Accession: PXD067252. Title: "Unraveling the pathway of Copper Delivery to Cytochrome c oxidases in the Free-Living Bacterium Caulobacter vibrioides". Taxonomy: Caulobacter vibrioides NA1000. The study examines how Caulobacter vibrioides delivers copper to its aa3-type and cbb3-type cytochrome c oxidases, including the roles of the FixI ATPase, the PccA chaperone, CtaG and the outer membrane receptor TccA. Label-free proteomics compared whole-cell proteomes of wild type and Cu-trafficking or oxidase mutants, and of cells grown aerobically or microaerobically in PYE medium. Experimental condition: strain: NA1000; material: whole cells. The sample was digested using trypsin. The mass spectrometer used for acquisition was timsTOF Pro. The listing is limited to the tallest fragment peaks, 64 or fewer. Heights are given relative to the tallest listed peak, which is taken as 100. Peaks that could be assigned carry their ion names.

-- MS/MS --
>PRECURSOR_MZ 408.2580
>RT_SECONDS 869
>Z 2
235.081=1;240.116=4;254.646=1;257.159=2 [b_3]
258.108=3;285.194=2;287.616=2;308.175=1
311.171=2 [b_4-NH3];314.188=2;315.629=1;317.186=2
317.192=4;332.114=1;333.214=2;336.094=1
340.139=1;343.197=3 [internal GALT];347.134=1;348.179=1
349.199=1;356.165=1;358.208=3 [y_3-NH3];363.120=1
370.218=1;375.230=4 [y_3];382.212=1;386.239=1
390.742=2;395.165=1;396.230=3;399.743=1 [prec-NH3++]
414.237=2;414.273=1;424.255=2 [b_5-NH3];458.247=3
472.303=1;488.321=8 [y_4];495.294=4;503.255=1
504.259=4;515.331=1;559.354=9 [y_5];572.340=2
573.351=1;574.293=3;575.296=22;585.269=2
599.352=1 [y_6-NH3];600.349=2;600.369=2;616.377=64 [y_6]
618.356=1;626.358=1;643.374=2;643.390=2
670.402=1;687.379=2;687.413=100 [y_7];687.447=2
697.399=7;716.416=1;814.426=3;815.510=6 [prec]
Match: KAGALTVR (high)
Intensity explained: 64%; Bond coverage: 5 of 7; Protein match: Helix-turn-helix DNA-binding protein RodZ (rodZ, A0A0H3C4V7); Residues: 272-279; Species: Caulobacter vibrioides; Precursor neutral mass: 814.501 Da; Stretches of unproven order: T6-R8